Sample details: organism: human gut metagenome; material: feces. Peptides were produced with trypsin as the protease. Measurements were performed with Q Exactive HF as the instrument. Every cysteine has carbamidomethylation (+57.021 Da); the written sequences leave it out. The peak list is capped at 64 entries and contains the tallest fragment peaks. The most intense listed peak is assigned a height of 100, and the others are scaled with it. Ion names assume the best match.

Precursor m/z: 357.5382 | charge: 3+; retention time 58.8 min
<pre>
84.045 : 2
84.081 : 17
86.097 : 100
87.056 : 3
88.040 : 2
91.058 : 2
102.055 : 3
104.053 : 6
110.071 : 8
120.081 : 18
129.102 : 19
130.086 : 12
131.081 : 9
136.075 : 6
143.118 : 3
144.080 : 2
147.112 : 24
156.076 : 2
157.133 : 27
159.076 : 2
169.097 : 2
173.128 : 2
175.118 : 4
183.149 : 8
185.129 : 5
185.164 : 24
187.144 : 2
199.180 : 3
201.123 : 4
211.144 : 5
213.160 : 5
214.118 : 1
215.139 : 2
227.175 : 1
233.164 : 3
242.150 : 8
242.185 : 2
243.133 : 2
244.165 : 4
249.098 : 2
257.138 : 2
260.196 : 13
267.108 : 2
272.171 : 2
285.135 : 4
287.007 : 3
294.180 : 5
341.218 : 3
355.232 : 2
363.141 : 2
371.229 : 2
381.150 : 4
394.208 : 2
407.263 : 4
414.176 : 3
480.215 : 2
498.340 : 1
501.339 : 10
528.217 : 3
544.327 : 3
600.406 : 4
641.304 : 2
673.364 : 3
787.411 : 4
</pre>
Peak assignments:
| m/z | ion |
|---|---|
| 147.112 | y1 |
| 260.196 | y2 |
| 407.263 | y3 |
| 544.327 | y4 |
| 673.364 | y5 |
| 787.411 | y6 |
| 394.208 | y6 2+ |
| 185.129 | b2 |
| 129.102 | y1-H2O |
| 130.086 | y1-NH3 |
| 242.185 | y2-H2O |
| 157.133 | a2 |
| 185.164 | int LV-CO |
| 213.160 | int LV |
| 214.118 | int VN |
| 249.098 | int EH-H2O |
| 257.138 | int HF-CO |
| 267.108 | int EH |
| 285.135 | int HF |
| 363.141 | int NEH-H2O |
| 381.150 | int NEH |
| 414.176 | int EHF |
| 528.217 | int NEHF |
| 84.045 | imm(E-H2O) |
| 84.081 | imm(K-NH3) |
| 86.097 | imm(L/I) |
| 87.056 | imm(N) |
| 102.055 | imm(E) |
| 110.071 | imm(H) |
| 120.081 | imm(F) |
Matches:
#1 ALVNEHFLK (99%)
Modifications: none
Elemental formula: C50H79N13O13
Matched intensity: 72%
Cleavages seen: 7 of 8
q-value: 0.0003